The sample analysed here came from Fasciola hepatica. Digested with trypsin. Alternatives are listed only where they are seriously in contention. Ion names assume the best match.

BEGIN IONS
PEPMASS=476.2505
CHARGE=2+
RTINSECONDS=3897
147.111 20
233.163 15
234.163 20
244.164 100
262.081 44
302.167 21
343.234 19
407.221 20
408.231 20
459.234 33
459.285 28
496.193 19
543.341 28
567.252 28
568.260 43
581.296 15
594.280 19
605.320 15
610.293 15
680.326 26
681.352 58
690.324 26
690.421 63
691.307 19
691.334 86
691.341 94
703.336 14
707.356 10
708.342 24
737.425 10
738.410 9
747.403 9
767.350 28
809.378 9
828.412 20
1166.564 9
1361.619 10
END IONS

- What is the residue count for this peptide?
  Residue count: 8.

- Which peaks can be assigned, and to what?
  147.111 y1 +K, 244.164 y2 +P, 343.234 y3 +V, 543.341 y5 +SL, 690.421 y6 +F, 262.081 b2 +NM[Oxidation], 496.193 b4 +FS, 708.342 b6 +LV, 690.324 b6-18, 691.307 b6-17

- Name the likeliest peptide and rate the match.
  NM[Oxidation]FSLVPK (confident, 99%)

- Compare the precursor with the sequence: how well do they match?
  The theoretical value, m/z 476.2520, yields a relative error of -3.2 ppm.

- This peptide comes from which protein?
  Alpha crystallin-containing small heat shock protein variant NtermFhHSP35a (B8R1B2), residues 124 to 131 (other genes whose proteins hold it: 1).